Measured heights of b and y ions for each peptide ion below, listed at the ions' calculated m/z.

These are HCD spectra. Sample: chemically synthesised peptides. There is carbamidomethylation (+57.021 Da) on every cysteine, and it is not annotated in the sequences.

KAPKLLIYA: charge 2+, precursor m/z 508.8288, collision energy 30
200.14 0.230 = b2
253.12 1.000 = y2
297.19 0.030 = b3
326.23 0.050 = b6(2+)
366.20 0.040 = y3
382.77 0.130 = b7(2+)
409.26 0.100 = y7(2+)
425.29 0.030 = b4
464.30 0.140 = b8(2+)
538.37 0.060 = b5
651.46 0.200 = b6
720.47 0.010 = y6
764.54 0.590 = b7
817.52 0.460 = y7
888.56 0.120 = y8
927.60 0.050 = b8

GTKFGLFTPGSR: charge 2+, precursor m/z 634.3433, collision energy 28
159.08 0.020 = b2
175.12 0.030 = y1
287.17 0.140 = b3
319.17 0.010 = y3
416.23 0.490 = y4
434.24 0.340 = b4
491.26 0.080 = b5
517.27 0.270 = y5
555.31 0.510 = y10(2+)
604.35 0.150 = b6
605.83 0.050 = y11(2+)
664.34 0.550 = y6
751.41 0.070 = b7
777.43 0.180 = y7
834.45 1.000 = y8
852.46 0.060 = b8
981.52 0.860 = y9
1109.61 0.030 = y10

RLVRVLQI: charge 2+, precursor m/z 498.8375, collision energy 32
132.10 0.528 = y1
260.16 0.333 = y2
263.18 0.444 = b4(2+)
270.19 0.139 = b2
312.72 0.167 = b5(2+)
369.26 0.583 = b3
433.29 1.000 = b7(2+)
628.41 0.111 = y5
727.48 0.639 = y6
737.51 0.083 = b6
840.57 0.944 = y7

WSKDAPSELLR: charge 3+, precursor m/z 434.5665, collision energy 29
175.12 0.330 = y1
201.15 0.020 = y3(2+)
274.12 0.030 = b2
288.20 0.360 = y2
343.17 0.100 = b6(2+)
357.71 0.280 = y6(2+)
401.29 0.540 = y3
514.79 0.070 = y9(2+)
517.24 0.030 = b4
530.33 0.520 = y4
558.31 0.120 = y10(2+)
588.28 0.200 = b5
617.36 1.000 = y5
714.41 0.440 = y6
785.45 0.160 = y7
900.48 0.330 = y8

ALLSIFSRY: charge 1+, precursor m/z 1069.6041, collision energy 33
185.13 0.353 = b2
298.21 0.382 = b3
338.18 0.162 = y2
385.24 0.956 = b4
425.21 0.206 = y3
498.33 0.191 = b5
572.28 0.206 = y4
685.37 0.191 = y5
772.40 0.177 = y6
885.48 0.074 = y7
888.53 1.000 = b8

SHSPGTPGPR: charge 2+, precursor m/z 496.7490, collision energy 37
175.12 0.100 = y1
225.10 1.000 = b2
312.13 0.210 = b3
426.25 0.110 = y4
584.32 0.060 = y6
681.37 0.810 = y7
768.40 0.590 = y8

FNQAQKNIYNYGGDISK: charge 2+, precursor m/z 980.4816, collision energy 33
147.11 0.380 = y1
234.14 1.000 = y2
262.12 0.500 = b2
347.23 0.310 = y3
390.18 0.600 = b3
461.21 0.550 = b4
519.28 0.220 = y5
576.30 0.650 = y6
739.36 0.470 = y7
831.41 0.300 = b7
853.41 0.460 = y8
1016.47 0.870 = y9
1129.55 0.270 = y10
1243.60 0.490 = y11
1371.69 0.600 = y12
1499.75 0.180 = y13
1613.73 0.180 = b14